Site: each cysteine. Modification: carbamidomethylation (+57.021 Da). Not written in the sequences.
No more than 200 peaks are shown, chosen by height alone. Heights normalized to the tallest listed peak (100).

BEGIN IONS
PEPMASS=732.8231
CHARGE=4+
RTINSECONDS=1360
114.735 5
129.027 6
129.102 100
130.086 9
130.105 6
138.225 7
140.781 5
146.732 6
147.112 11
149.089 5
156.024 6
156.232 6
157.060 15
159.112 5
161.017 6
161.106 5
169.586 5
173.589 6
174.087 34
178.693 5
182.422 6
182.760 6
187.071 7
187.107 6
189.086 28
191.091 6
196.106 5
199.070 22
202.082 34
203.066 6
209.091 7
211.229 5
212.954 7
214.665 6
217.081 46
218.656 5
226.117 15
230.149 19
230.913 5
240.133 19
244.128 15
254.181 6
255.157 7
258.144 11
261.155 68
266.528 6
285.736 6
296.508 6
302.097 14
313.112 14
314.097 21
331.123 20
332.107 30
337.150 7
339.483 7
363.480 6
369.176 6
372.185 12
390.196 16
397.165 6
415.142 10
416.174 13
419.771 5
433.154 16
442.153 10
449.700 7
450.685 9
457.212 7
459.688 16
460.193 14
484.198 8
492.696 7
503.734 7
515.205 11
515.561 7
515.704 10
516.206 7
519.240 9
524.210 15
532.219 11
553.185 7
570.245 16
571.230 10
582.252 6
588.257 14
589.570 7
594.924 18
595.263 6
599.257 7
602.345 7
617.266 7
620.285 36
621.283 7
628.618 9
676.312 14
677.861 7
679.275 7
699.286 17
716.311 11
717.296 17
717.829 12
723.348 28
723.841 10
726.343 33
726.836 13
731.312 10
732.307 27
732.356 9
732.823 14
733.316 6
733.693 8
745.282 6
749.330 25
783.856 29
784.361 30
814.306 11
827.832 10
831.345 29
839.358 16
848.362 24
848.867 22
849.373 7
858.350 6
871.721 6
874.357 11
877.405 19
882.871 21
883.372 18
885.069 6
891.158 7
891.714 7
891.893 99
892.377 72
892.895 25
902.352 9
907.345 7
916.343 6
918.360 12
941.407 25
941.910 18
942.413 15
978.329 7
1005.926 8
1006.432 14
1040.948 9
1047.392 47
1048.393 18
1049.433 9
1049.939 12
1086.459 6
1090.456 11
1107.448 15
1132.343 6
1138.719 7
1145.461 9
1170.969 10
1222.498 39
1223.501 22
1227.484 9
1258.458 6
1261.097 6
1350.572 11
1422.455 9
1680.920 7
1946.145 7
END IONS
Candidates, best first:
1. NSEKEQDSEVSEDTKSEEKETEENK, probability 99%
PTMs: none; Precursor error: -0.2 ppm; Matched intensity: 50%; Bonds covered: 18 of 24; Protein match: SWI/SNF complex subunit SMARCC1 (SMARCC1, Q92922); Location: 815-839; Species: Homo sapiens; Order not fixed by the main ion series: N1-S2, K4-E5, T14-E17, E18-K19
Annotated peaks: 147.112 -> y1 +K; 261.155 -> y2 +N; 390.196 -> y3 +E; 519.240 -> y4 +E; 620.285 -> y5 +T; 749.330 -> y6 +E; 503.734 -> y8(2+) +EK; 726.343 -> y12(2+); 783.856 -> y13(2+) +D; 891.893 -> y15(2+) +SE; 594.924 -> y15(3+); 202.082 -> b2 +NS; 331.123 -> b3 +E; 588.257 -> b5 +KE; 716.311 -> b6 +Q; 831.345 -> b7 +D; 416.174 -> b7(2+); 918.360 -> b8 +S; 459.688 -> b8(2+); 524.210 -> b9(2+) +E; 617.266 -> b11(2+) +VS; 1090.456 -> b19(2+); 129.102 -> y1-18; 130.086 -> y1-17; 244.128 -> y2-17; 372.185 -> y3-18; 717.829 -> y12-17(2+); 839.358 -> y14-18(2+); 1040.948 -> y18-17(2+); 313.112 -> b3-18; 314.097 -> b3-17; 570.245 -> b5-18; 571.230 -> b5-17; 699.286 -> b6-17; 814.306 -> b7-17; 450.685 -> b8-18(2+); 515.205 -> b9-18(2+); 174.087 -> a2; 732.823 -> parent(4+); 159.112 -> int VS-28; 187.107 -> int VS; 189.086 -> int SE-28; 199.070 -> int SE-18; 203.066 -> int DS; 217.081 -> int SE; 230.149 -> int TK; 240.133 -> int EK-18; 258.144 -> int EK; 332.107 -> int DSE; 433.154 -> int SEDT; 130.105 -> y1-18 iso1; 460.193 -> b8(2+) iso1; 515.704 -> b9-18(2+) iso1; 516.206 -> b9-18(2+) iso2; 595.263 -> y15(3+) iso1; 621.283 -> y5 iso1; 784.361 -> y13(2+) iso1

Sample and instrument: Sample: Homo sapiens. The sample: clinical group: histologically normal; time: adult; material: CD8+ T cells; extract: basic reversed-phase peptide fractionation; method: basic reversed-phase fractionation, LTQ Orbitrap Elite; fraction: 08. Digestion: trypsin. MS2 fragmentation method: HCD.